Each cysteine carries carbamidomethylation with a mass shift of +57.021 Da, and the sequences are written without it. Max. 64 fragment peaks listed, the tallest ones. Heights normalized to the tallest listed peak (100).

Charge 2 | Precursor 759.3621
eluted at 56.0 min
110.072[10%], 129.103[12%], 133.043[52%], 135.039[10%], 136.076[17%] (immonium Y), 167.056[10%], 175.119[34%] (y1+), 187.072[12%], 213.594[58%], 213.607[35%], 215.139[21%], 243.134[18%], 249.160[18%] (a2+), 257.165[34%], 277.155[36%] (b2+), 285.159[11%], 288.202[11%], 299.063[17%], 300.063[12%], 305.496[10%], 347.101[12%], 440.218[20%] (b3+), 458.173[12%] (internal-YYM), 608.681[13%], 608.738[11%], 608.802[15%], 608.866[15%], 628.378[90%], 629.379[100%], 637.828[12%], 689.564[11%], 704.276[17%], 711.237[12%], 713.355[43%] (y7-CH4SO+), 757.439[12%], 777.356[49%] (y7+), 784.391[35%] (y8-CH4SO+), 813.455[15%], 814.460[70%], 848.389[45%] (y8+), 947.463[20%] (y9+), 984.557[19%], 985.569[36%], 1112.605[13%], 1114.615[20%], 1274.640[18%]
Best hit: LYYMVAPSAEAM[Oxidation]R
Reliability: 99%
Elemental formula: C67H104N16O20S2 | Monoisotopic mass: 1516.7054 Da | Precursor mass error: +2.8 ppm | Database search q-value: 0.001 | Protein: Pleckstrin homology-like domain family B member 1 (Phldb1, Q6PDH0) | Residues: 1341-1353

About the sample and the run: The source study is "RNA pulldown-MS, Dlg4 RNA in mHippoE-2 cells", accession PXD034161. Sample origin: Mus musculus. Experimental condition: strain: mHippoE-2; material: hippocampal cell line lysate; extract: RNA pulldown, streptavidin-agarose, biotin elution. Protease for the digest: trypsin. Measurements were performed with Q Exactive HF as the instrument.